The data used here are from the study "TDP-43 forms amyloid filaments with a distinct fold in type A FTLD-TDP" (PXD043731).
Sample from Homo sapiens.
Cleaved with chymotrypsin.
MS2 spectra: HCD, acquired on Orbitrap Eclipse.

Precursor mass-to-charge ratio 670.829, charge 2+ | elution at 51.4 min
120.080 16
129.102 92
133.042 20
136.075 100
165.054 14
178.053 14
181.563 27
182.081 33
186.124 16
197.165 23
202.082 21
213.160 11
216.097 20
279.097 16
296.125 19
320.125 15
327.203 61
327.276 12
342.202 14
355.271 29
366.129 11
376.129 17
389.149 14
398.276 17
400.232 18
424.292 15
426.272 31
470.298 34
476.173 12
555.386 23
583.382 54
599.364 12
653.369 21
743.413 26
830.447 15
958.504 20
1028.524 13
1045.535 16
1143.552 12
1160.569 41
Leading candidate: KIIDIC(+57.02)SQSNY
ID confidence: confident
Chemical formula: C57H93N15O20S | Share of listed intensity explained: 52% | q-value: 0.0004 | Organism: Homo sapiens | Neutral mass: 1339.643 Da | Order not fixed by the main ion series: K1-I3
Assignments: {"Imm-C(cam)": 133.042, "Imm-Y": 136.075, "y1": 182.081, "internal-SN": 202.082, "internal-SQ": 216.097, "y2-NH3": 279.097, "y2": 296.125, "a3": 327.276, "internal-IID": 342.202, "b3": 355.271, "y3-NH3": 366.129, "internal-C(+57.02)SQ": 376.129, "internal-DIC(+57.02)": 389.149, "b4": 470.298, "a5": 555.386, "b5": 583.382, "b6": 743.413, "b7": 830.447, "b8": 958.504, "b9": 1045.535}